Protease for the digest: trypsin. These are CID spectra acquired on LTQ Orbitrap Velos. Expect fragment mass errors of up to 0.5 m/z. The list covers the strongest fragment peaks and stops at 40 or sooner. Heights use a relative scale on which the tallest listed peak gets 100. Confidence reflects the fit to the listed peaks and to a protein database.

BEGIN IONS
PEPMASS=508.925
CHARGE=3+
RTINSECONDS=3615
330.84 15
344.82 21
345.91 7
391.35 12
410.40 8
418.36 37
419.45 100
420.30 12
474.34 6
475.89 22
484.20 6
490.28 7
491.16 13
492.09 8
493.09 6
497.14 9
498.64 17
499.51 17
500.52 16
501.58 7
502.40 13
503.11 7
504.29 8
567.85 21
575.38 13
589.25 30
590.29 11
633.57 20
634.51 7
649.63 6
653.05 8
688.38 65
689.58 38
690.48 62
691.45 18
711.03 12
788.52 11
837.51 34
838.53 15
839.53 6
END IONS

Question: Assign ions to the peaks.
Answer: 344.82 (b_6++) | 391.35 (y_3) | 410.40 (y_7-H2O++) | 418.36 (b_7++) | 419.45 (y_7++) | 474.34 (b_4) | 475.89 (b_8++) | 502.40 (b_9-H2O++) | 504.29 (y_4) | 567.85 (b_10++) | 575.38 (y_5) | 589.25 (b_5) | 590.29 (b_5 M+1) | 633.57 (b_11++) | 688.38 (b_6) | 690.48 (y_6) | 691.45 (y_6 M+1) | 837.51 (y_7) | 838.53 (y_7 M+1)

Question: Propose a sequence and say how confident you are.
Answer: KETDDVFDALMLK, secure

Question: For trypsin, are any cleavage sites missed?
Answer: Missed sites: 1, after K1.

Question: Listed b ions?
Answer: b4, b5, b6, b7, b8, b10 and b11.

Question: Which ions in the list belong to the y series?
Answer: y3, y4, y5, y6 and y7.

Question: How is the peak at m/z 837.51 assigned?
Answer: The signal at m/z 837.51 corresponds to y_7, namely the last 7 residues (FDALMLK), charge 1+.